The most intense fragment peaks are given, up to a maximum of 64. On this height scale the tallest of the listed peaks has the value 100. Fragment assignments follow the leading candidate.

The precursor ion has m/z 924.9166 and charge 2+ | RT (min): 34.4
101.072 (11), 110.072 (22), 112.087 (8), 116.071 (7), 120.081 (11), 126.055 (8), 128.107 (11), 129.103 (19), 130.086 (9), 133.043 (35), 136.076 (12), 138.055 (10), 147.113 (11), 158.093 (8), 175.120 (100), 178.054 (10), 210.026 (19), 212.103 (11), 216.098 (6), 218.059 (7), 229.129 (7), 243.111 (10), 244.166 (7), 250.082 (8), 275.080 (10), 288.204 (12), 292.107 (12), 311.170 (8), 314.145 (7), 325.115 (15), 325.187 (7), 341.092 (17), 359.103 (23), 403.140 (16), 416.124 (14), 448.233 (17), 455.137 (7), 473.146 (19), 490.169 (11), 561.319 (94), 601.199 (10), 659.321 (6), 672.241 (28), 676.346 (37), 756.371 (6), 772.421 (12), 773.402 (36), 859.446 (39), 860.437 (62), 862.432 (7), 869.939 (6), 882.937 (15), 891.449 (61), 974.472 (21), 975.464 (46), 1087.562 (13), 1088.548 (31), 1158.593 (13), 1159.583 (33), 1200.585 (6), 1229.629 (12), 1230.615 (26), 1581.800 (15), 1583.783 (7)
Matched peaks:
175.120 → y1 +R
288.204 → y2 +L
448.233 → y3 +C(+57.02)
561.319 → y4 +L
676.346 → y5 +N(+0.98)
773.402 → y6 +P
860.437 → y7 +S
975.464 → y8 +D
1088.548 → y9 +I
1159.583 → y10 +A
1230.615 → y11 +A
158.093 → y1-NH3
659.321 → y5-NH3
756.371 → y6-NH3
359.103 → b3-H2O
416.124 → b4-H2O
473.146 → b5-H2O
601.199 → b6-H2O
672.241 → b7-H2O
218.059 → int(C(+57.02)G)
243.111 → int(GGQ)
275.080 → int(C(+57.02)GG)
314.145 → int(GGQA)
403.140 → int(C(+57.02)GGQ)
101.072 → Imm-Q
112.087 → Imm-R-NH3
133.043 → Imm-C(cam)
Candidate: ESC(+57.02)GGQAAIDSPN(+0.98)LC(+57.02)LR - 0.99
Modifications: carbamidomethylation on C3, deamidation on N13 and carbamidomethylation on C15
Molecular formula: C73H121N23O29S2
Theoretical neutral mass: 1847.8142 Da
Precursor error: +2.4 ppm
Explained intensity: 59%
Backbone bonds with an ion: 11 of 16
Protein match: Transmembrane protein 190 (TMEM190, Q8WZ59)

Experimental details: Organism of origin: Homo sapiens. Sample conditions: material: ejaculated spermatozoa. Proteins were subjected to digestion with trypsin. Method used for fragmentation: HCD.